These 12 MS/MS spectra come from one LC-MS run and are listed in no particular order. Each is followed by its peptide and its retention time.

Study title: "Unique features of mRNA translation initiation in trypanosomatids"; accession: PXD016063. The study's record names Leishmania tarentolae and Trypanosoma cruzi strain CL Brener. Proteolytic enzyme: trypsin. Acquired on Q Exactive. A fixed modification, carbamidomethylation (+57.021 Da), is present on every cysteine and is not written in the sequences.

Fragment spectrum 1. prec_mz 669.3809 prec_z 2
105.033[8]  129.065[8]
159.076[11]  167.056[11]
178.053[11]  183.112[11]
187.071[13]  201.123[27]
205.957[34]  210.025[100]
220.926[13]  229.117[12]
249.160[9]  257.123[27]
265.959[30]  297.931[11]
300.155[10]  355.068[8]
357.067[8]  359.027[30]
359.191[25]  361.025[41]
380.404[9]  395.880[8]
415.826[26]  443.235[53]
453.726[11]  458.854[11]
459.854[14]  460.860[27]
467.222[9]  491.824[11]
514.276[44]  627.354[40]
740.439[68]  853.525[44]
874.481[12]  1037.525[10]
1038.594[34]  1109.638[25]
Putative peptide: EVAGQILLAPGNR (very strong)
Identified fragments:
105.033[8] [?]  129.065[8] [int. AG]
159.076[11] [?]  167.056[11] [?]
178.053[11] [?]  183.112[11] [?]
187.071[13] [?]  201.123[27] [a2]
205.957[34] [?]  210.025[100] [?]
220.926[13] [?]  229.117[12] [b2]
249.160[9] [?]  257.123[27] [int. AGQ]
265.959[30] [?]  297.931[11] [?]
300.155[10] [b3]  355.068[8] [?]
357.067[8] [?]  359.027[30] [?]
359.191[25] [?]  361.025[41] [?]
380.404[9] [?]  395.880[8] [?]
415.826[26] [?]  443.235[53] [y4]
453.726[11] [?]  458.854[11] [?]
459.854[14] [?]  460.860[27] [?]
467.222[9] [b5-18]  491.824[11] [?]
514.276[44] [y5]  627.354[40] [y6]
740.439[68] [y7]  853.525[44] [y8]
874.481[12] [?]  1037.525[10] [?]
1038.594[34] [y10]  1109.638[25] [y11]
tR = 89.0 min

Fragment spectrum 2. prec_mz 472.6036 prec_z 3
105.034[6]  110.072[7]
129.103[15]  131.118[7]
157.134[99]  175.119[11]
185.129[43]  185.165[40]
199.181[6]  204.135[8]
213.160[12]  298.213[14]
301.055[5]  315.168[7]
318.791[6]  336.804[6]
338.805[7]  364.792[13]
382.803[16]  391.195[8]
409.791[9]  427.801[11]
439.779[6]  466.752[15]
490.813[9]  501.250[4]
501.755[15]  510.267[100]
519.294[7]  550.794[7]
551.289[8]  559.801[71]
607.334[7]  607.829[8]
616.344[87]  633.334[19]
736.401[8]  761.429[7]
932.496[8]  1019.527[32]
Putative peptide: AILVSGNKNKSER (very strong)
Identified fragments:
105.034[6] [?]  110.072[7] [?]
129.103[15] [?]  131.118[7] [?]
157.134[99] [a2]  175.119[11] [y1]
185.129[43] [b2]  185.165[40] [int. LV-28]
199.181[6] [?]  204.135[8] [?]
213.160[12] [int. LV]  298.213[14] [b3]
301.055[5] [?]  315.168[7] [?]
318.791[6] [?]  336.804[6] [?]
338.805[7] [?]  364.792[13] [?]
382.803[16] [?]  391.195[8] [y3]
409.791[9] [?]  427.801[11] [?]
439.779[6] [?]  466.752[15] [y8^2+]
490.813[9] [?]  501.250[4] [?]
501.755[15] [y9-17^2+]  510.267[100] [y9^2+]
519.294[7] [y4]  550.794[7] [y10-18^2+]
551.289[8] [y10-17^2+]  559.801[71] [y10^2+]
607.334[7] [y11-18^2+]  607.829[8] [y11-17^2+]
616.344[87] [y11^2+]  633.334[19] [y5]
736.401[8] [?]  761.429[7] [y6]
932.496[8] [y8]  1019.527[32] [y9]
tR = 20.4 min

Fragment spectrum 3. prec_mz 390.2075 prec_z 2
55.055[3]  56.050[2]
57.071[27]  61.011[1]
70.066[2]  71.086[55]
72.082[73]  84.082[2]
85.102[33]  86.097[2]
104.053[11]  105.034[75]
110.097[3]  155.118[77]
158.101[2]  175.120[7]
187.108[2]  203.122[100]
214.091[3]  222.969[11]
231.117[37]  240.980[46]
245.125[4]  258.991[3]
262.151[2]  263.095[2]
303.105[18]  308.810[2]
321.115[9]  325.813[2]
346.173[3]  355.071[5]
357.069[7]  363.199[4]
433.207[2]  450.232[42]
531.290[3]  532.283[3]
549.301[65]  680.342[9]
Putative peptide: VMVSTSR (very strong)
Identified fragments:
55.055[3] [?]  56.050[2] [?]
57.071[27] [?]  61.011[1] [?]
70.066[2] [?]  71.086[55] [?]
72.082[73] [immonium V]  84.082[2] [?]
85.102[33] [?]  86.097[2] [?]
104.053[11] [immonium M]  105.034[75] [?]
110.097[3] [?]  155.118[77] [?]
158.101[2] [?]  175.120[7] [y1]
187.108[2] [int. VS]  203.122[100] [a2]
214.091[3] [?]  222.969[11] [?]
231.117[37] [b2]  240.980[46] [?]
245.125[4] [y2-17]  258.991[3] [?]
262.151[2] [y2]  263.095[2] [?]
303.105[18] [?]  308.810[2] [?]
321.115[9] [?]  325.813[2] [?]
346.173[3] [y3-17]  355.071[5] [?]
357.069[7] [?]  363.199[4] [y3]
433.207[2] [y4-17]  450.232[42] [y4]
531.290[3] [y5-18]  532.283[3] [?]
549.301[65] [y5]  680.342[9] [y6]
tR = 27.6 min

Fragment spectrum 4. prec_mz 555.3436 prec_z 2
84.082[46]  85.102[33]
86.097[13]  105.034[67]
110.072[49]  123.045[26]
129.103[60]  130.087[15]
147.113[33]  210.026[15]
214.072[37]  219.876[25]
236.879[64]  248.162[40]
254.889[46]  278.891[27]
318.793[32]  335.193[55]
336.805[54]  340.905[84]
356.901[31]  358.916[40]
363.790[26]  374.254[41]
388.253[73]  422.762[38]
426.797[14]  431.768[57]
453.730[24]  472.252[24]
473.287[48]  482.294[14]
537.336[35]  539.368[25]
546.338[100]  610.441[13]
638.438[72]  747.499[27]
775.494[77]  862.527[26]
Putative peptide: ILRGVVHSTK (very strong)
Identified fragments:
84.082[46] [immonium K-17]  85.102[33] [?]
86.097[13] [immonium L/I]  105.034[67] [?]
110.072[49] [immonium H]  123.045[26] [?]
129.103[60] [y1-18]  130.087[15] [y1-17]
147.113[33] [y1]  210.026[15] [?]
214.072[37] [?]  219.876[25] [?]
236.879[64] [?]  248.162[40] [y2]
254.889[46] [?]  278.891[27] [?]
318.793[32] [?]  335.193[55] [y3]
336.805[54] [?]  340.905[84] [?]
356.901[31] [?]  358.916[40] [?]
363.790[26] [?]  374.254[41] [?]
388.253[73] [b7^2+]  422.762[38] [b8-18^2+]
426.797[14] [?]  431.768[57] [b8^2+]
453.730[24] [?]  472.252[24] [y4]
473.287[48] [b9-18^2+]  482.294[14] [b9^2+]
537.336[35] [?]  539.368[25] [b5]
546.338[100] [precursor-18^2+]  610.441[13] [a6]
638.438[72] [b6]  747.499[27] [a7]
775.494[77] [b7]  862.527[26] [b8]
tR = 29.6 min

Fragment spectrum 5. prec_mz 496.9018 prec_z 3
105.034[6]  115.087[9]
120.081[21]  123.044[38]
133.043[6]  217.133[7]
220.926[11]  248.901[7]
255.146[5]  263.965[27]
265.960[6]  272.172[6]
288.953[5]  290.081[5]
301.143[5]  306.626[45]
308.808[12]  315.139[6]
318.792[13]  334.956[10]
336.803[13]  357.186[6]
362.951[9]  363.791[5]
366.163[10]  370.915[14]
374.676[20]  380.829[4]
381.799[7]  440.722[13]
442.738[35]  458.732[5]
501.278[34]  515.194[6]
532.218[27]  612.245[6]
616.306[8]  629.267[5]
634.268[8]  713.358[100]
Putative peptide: CEKNPFPDTQPR (very strong)
Identified fragments:
105.034[6] [?]  115.087[9] [?]
120.081[21] [immonium F]  123.044[38] [?]
133.043[6] [a1]  217.133[7] [?]
220.926[11] [?]  248.901[7] [?]
255.146[5] [y2-17]  263.965[27] [?]
265.960[6] [?]  272.172[6] [y2]
288.953[5] [?]  290.081[5] [b2]
301.143[5] [?]  306.626[45] [b5-17^2+]
308.808[12] [?]  315.139[6] [b5^2+]
318.792[13] [?]  334.956[10] [?]
336.803[13] [?]  357.186[6] [y6^2+]
362.951[9] [?]  363.791[5] [?]
366.163[10] [?]  370.915[14] [?]
374.676[20] [?]  380.829[4] [?]
381.799[7] [?]  440.722[13] [?]
442.738[35] [?]  458.732[5] [?]
501.278[34] [y4]  515.194[6] [b4-17]
532.218[27] [b4]  612.245[6] [b5-17]
616.306[8] [y5]  629.267[5] [b5]
634.268[8] [?]  713.358[100] [y6]
tR = 54.0 min

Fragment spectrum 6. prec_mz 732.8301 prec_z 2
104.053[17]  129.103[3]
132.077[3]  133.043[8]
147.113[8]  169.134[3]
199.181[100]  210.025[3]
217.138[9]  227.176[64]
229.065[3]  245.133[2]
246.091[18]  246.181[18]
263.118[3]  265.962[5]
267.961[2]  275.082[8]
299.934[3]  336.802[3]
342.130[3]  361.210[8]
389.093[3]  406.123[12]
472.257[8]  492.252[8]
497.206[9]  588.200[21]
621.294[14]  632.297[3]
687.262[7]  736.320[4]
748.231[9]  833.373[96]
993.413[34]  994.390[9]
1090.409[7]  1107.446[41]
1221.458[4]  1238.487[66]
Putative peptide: IIMNCPDEMDVK (very strong)
Identified fragments:
104.053[17] [immonium M]  129.103[3] [y1-18]
132.077[3] [?]  133.043[8] [immonium C(cam)]
147.113[8] [y1]  169.134[3] [?]
199.181[100] [a2]  210.025[3] [?]
217.138[9] [int. IM-28]  227.176[64] [b2]
229.065[3] [?]  245.133[2] [int. IM]
246.091[18] [int. MN]  246.181[18] [y2]
263.118[3] [?]  265.962[5] [?]
267.961[2] [?]  275.082[8] [int. NC]
299.934[3] [?]  336.802[3] [?]
342.130[3] [int. PDE]  361.210[8] [y3]
389.093[3] [?]  406.123[12] [int. MNC]
472.257[8] [b4]  492.252[8] [y4]
497.206[9] [y8^2+]  588.200[21] [int. PDEMD]
621.294[14] [y5]  632.297[3] [b5]
687.262[7] [int. PDEMDV]  736.320[4] [y6]
748.231[9] [?]  833.373[96] [y7]
993.413[34] [y8]  994.390[9] [?]
1090.409[7] [?]  1107.446[41] [y9]
1221.458[4] [y10-17]  1238.487[66] [y10]
tR = 84.1 min

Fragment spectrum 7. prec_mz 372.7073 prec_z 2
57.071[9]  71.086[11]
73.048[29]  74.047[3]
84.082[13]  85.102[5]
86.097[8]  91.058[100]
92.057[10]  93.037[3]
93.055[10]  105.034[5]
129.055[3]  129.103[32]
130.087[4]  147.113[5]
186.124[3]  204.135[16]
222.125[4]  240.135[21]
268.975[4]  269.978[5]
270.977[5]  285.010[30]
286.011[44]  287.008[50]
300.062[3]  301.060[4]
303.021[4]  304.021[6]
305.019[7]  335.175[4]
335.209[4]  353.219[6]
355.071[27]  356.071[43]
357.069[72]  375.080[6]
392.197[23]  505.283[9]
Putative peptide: [-17.0265]-QKIGMGK (very strong)
Identified fragments:
57.071[9] [?]  71.086[11] [?]
73.048[29] [?]  74.047[3] [?]
84.082[13] [immonium K-17]  85.102[5] [?]
86.097[8] [immonium L/I]  91.058[100] [?]
92.057[10] [?]  93.037[3] [?]
93.055[10] [?]  105.034[5] [?]
129.055[3] [?]  129.103[32] [y1-18]
130.087[4] [y1-17]  147.113[5] [y1]
186.124[3] [y2-18]  204.135[16] [y2]
222.125[4] [b2-18]  240.135[21] [b2]
268.975[4] [?]  269.978[5] [?]
270.977[5] [?]  285.010[30] [?]
286.011[44] [?]  287.008[50] [?]
300.062[3] [?]  301.060[4] [?]
303.021[4] [?]  304.021[6] [?]
305.019[7] [?]  335.175[4] [y3]
335.209[4] [b3-18]  353.219[6] [b3]
355.071[27] [?]  356.071[43] [?]
357.069[72] [?]  375.080[6] [?]
392.197[23] [y4]  505.283[9] [y5]
tR = 35.0 min

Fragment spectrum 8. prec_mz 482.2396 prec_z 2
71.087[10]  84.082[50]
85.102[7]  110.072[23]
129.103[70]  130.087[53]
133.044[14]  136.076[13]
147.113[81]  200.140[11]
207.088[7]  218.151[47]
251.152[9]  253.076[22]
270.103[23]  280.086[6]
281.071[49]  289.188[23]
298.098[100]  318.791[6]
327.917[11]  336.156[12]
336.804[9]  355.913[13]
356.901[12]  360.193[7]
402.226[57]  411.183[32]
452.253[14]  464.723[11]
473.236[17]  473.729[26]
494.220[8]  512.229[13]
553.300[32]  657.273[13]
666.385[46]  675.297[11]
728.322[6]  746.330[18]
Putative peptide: CHLTYAAK (very strong)
Identified fragments:
71.087[10] [?]  84.082[50] [immonium K-17]
85.102[7] [?]  110.072[23] [immonium H]
129.103[70] [y1-18]  130.087[53] [y1-17]
133.044[14] [a1]  136.076[13] [immonium Y]
147.113[81] [y1]  200.140[11] [y2-18]
207.088[7] [?]  218.151[47] [y2]
251.152[9] [int. HL]  253.076[22] [?]
270.103[23] [a2]  280.086[6] [b2-18]
281.071[49] [?]  289.188[23] [y3]
298.098[100] [b2]  318.791[6] [?]
327.917[11] [?]  336.156[12] [int. TYA]
336.804[9] [?]  355.913[13] [?]
356.901[12] [?]  360.193[7] [?]
402.226[57] [y7^2+]  411.183[32] [b3]
452.253[14] [y4]  464.723[11] [?]
473.236[17] [precursor-18^2+]  473.729[26] [precursor-17^2+]
494.220[8] [b4-18]  512.229[13] [b4]
553.300[32] [y5]  657.273[13] [?]
666.385[46] [y6]  675.297[11] [b5]
728.322[6] [b6-18]  746.330[18] [b6]
tR = 27.1 min

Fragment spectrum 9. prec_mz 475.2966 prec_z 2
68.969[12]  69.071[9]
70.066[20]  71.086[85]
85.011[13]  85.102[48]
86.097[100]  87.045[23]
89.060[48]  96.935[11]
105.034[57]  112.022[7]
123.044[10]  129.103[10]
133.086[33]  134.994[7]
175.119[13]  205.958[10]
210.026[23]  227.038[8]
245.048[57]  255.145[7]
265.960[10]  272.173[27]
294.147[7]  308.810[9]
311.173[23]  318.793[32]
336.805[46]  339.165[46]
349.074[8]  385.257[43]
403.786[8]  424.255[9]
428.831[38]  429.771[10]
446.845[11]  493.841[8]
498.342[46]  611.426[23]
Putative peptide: [-17.0265]-QNILLLPR (very strong)
Identified fragments:
68.969[12] [?]  69.071[9] [?]
70.066[20] [immonium P]  71.086[85] [?]
85.011[13] [?]  85.102[48] [?]
86.097[100] [immonium L/I]  87.045[23] [?]
89.060[48] [?]  96.935[11] [?]
105.034[57] [?]  112.022[7] [?]
123.044[10] [?]  129.103[10] [?]
133.086[33] [?]  134.994[7] [?]
175.119[13] [y1]  205.958[10] [?]
210.026[23] [?]  227.038[8] [?]
245.048[57] [?]  255.145[7] [y2-17]
265.960[10] [?]  272.173[27] [y2]
294.147[7] [?]  308.810[9] [?]
311.173[23] [a3]  318.793[32] [?]
336.805[46] [?]  339.165[46] [b3]
349.074[8] [?]  385.257[43] [y3]
403.786[8] [?]  424.255[9] [?]
428.831[38] [?]  429.771[10] [?]
446.845[11] [?]  493.841[8] [?]
498.342[46] [y4]  611.426[23] [y5]
tR = 130.9 min

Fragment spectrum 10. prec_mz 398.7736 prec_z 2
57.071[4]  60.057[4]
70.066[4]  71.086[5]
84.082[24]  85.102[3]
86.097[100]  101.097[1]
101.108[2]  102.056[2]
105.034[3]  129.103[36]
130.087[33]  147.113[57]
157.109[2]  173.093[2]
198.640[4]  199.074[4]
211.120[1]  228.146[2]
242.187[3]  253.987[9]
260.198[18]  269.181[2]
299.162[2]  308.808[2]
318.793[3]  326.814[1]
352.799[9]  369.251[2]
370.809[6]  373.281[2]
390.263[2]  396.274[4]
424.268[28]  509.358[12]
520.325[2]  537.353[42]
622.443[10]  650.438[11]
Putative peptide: RAPVLLK (strong)
Identified fragments:
57.071[4] [?]  60.057[4] [?]
70.066[4] [immonium P]  71.086[5] [?]
84.082[24] [immonium K-17]  85.102[3] [?]
86.097[100] [immonium L/I]  101.097[1] [?]
101.108[2] [immonium K]  102.056[2] [?]
105.034[3] [?]  129.103[36] [y1-18]
130.087[33] [y1-17]  147.113[57] [y1]
157.109[2] [?]  173.093[2] [?]
198.640[4] [?]  199.074[4] [?]
211.120[1] [b2-17]  228.146[2] [b2]
242.187[3] [y2-18]  253.987[9] [?]
260.198[18] [y2]  269.181[2] [b5^2+]
299.162[2] [?]  308.808[2] [?]
318.793[3] [?]  326.814[1] [?]
352.799[9] [?]  369.251[2] [?]
370.809[6] [?]  373.281[2] [y3]
390.263[2] [precursor-17^2+]  396.274[4] [a4]
424.268[28] [b4]  509.358[12] [a5]
520.325[2] [b5-17]  537.353[42] [b5]
622.443[10] [a6]  650.438[11] [b6]
tR = 36.5 min

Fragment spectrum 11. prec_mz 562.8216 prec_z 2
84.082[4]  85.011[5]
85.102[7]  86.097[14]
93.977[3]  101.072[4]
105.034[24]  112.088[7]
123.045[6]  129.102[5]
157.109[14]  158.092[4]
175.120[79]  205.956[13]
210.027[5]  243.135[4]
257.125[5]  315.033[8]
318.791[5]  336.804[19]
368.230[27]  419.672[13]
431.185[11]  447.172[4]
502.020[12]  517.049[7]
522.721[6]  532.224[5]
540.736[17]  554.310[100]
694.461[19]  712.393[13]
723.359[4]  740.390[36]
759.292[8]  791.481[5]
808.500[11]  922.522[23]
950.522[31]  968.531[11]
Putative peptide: RCNPIVPLR (very strong)
Identified fragments:
84.082[4] [?]  85.011[5] [?]
85.102[7] [?]  86.097[14] [immonium L/I]
93.977[3] [?]  101.072[4] [?]
105.034[24] [?]  112.088[7] [immonium R-17]
123.045[6] [?]  129.102[5] [?]
157.109[14] [y1-18]  158.092[4] [y1-17]
175.120[79] [y1]  205.956[13] [?]
210.027[5] [?]  243.135[4] [?]
257.125[5] [?]  315.033[8] [?]
318.791[5] [?]  336.804[19] [?]
368.230[27] [y3-17]  419.672[13] [?]
431.185[11] [b3]  447.172[4] [?]
502.020[12] [?]  517.049[7] [?]
522.721[6] [?]  532.224[5] [?]
540.736[17] [?]  554.310[100] [precursor-17^2+]
694.461[19] [y6]  712.393[13] [a6]
723.359[4] [b6-17]  740.390[36] [b6]
759.292[8] [?]  791.481[5] [y7-17]
808.500[11] [y7]  922.522[23] [?]
950.522[31] [b8]  968.531[11] [y8]
tR = 55.8 min

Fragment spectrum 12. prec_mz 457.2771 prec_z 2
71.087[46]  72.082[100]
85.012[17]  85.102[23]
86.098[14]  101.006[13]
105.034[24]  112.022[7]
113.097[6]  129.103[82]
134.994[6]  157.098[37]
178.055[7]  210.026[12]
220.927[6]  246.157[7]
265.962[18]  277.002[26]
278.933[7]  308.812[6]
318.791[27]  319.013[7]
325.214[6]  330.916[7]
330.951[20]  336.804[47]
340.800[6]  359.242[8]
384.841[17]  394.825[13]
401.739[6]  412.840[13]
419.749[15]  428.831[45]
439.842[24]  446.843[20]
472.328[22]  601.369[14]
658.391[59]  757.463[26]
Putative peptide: GVVGELLAR (very strong)
Identified fragments:
71.087[46] [?]  72.082[100] [immonium V]
85.012[17] [?]  85.102[23] [?]
86.098[14] [immonium L/I]  101.006[13] [?]
105.034[24] [?]  112.022[7] [?]
113.097[6] [?]  129.103[82] [a2]
134.994[6] [?]  157.098[37] [b2]
178.055[7] [?]  210.026[12] [?]
220.927[6] [?]  246.157[7] [y2]
265.962[18] [?]  277.002[26] [?]
278.933[7] [?]  308.812[6] [?]
318.791[27] [?]  319.013[7] [?]
325.214[6] [?]  330.916[7] [?]
330.951[20] [?]  336.804[47] [?]
340.800[6] [?]  359.242[8] [y3]
384.841[17] [?]  394.825[13] [?]
401.739[6] [?]  412.840[13] [?]
419.749[15] [?]  428.831[45] [?]
439.842[24] [?]  446.843[20] [?]
472.328[22] [y4]  601.369[14] [y5]
658.391[59] [y6]  757.463[26] [y7]
tR = 95.2 min